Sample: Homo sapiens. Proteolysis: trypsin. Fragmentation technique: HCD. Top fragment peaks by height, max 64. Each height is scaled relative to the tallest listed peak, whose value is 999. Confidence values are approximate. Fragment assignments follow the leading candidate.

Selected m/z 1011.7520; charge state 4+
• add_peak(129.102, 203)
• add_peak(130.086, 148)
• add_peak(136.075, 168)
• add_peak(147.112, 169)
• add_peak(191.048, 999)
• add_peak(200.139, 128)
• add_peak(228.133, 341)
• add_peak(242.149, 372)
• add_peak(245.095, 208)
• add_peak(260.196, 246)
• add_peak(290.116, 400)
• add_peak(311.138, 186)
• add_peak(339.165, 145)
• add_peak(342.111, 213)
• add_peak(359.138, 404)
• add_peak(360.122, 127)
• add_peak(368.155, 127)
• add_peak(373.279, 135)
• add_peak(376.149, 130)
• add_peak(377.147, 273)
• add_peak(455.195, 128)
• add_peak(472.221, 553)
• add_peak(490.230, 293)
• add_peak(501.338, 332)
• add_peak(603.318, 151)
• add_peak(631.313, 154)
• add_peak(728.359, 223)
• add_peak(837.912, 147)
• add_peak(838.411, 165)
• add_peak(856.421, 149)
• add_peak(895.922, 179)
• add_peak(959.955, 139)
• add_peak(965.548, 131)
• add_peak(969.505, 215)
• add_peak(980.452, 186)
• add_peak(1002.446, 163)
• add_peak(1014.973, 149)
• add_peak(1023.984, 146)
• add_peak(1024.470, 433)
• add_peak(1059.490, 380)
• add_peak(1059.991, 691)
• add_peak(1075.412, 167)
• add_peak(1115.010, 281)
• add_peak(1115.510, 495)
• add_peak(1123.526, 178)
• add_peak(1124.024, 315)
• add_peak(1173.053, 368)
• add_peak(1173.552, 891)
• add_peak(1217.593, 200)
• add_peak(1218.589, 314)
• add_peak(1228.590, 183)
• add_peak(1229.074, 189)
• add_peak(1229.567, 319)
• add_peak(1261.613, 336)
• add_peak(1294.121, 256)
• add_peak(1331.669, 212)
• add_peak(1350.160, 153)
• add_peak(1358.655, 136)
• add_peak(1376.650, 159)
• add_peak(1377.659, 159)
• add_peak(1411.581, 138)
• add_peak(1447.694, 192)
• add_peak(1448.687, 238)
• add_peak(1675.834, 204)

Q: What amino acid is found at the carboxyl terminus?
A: K, lysine.

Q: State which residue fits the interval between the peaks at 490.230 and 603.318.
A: Measured gap 113.088 versus residue mass 113.084: a match to leucine or isoleucine (L/I).

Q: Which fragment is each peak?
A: 147.11: y1, 260.20: y2, 373.28: y3, 501.34: y4, 1261.61: y10, 631.31: y10^2+, 1376.65: y11, 1447.69: y12, 837.91: y14^2+, 1023.98: y17^2+, 1059.49: y18^2+, 1123.53: y19^2+, 1173.05: y20^2+, 191.05: b1, 290.12: b2, 377.15: b3, 490.23: b4, 603.32: b5, 1217.59: b10, 129.10: y1-18, 130.09: y1-17, 1173.55: y9-17, 1358.66: y11-18, 1014.97: y17-18^2+, 1115.01: y19-17^2+, 1228.59: y21-17^2+, 359.14: b3-18, 472.22: b4-18, 200.14: int QV-28, 228.13: int QV, 242.15: int LQ, 838.41: y14^2+ isotope, 1059.99: y18^2+ isotope, 1115.51: y19-17^2+ isotope, 1124.02: y19^2+ isotope, 1377.66: y11 isotope, 1448.69: y12 isotope

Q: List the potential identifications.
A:
1. [+43.0058]-M[+15.9949]VSLLQEKNDLQLQVQAEQDNLADAEERC[+57.0215]DQLIK - very high